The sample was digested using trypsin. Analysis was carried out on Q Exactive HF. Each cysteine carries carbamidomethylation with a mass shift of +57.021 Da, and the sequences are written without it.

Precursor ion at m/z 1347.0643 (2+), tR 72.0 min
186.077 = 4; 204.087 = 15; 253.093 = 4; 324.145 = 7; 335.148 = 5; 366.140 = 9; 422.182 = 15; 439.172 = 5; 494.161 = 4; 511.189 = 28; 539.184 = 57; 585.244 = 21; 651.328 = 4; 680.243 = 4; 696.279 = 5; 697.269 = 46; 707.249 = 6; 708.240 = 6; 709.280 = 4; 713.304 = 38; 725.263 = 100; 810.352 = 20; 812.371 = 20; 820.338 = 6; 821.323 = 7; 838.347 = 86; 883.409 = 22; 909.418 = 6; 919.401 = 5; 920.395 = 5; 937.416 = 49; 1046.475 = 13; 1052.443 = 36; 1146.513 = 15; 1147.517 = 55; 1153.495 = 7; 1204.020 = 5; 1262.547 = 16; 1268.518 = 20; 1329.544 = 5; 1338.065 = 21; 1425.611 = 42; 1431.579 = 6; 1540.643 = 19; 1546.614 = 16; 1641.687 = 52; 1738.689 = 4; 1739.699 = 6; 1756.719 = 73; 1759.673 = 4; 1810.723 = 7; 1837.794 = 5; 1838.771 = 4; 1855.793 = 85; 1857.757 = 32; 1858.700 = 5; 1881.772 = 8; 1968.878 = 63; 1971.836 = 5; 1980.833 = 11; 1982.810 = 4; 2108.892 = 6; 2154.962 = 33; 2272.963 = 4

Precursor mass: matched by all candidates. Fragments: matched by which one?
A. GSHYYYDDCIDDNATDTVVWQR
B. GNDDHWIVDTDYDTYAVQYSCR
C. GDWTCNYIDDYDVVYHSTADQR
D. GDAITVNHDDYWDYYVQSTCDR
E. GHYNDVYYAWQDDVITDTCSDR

The answer is B. Matched b and y ions stand at 0 for A, 31 for B, 1 for C, 0 for D and 1 for E.

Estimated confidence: 0.99
Peak annotations:
m/z 253.093: internal-DH
m/z 324.145: internal-HW
m/z 335.148: y2
m/z 422.182: y3
m/z 439.172: internal-DHW
m/z 511.189: a5
m/z 539.184: b5
m/z 585.244: y4
m/z 696.279: y5-17
m/z 697.269: a6
m/z 707.249: b6-18
m/z 708.240: b6-17
m/z 713.304: y5
m/z 725.263: b6
m/z 810.352: a7
m/z 812.371: y6
m/z 820.338: b7-18
m/z 821.323: b7-17
m/z 838.347: b7
m/z 883.409: y7
m/z 909.418: a8
m/z 919.401: b8-18
m/z 920.395: b8-17
m/z 937.416: b8
m/z 1046.475: y8
m/z 1052.443: b9
m/z 1146.513: y18^2+
m/z 1147.517: y9
m/z 1153.495: b10
m/z 1204.020: y19^2+
m/z 1262.547: y10
m/z 1268.518: b11
m/z 1338.065: p-18^2+
m/z 1425.611: y11
m/z 1431.579: b12
m/z 1540.643: y12
m/z 1546.614: b13
m/z 1641.687: y13
m/z 1738.689: y14-18
m/z 1739.699: y14-17
m/z 1756.719: y14
m/z 1810.723: b15
m/z 1838.771: y15-17
m/z 1855.793: y15
m/z 1881.772: b16
m/z 1968.878: y16
m/z 1980.833: b17
m/z 2108.892: b18
m/z 2154.962: y17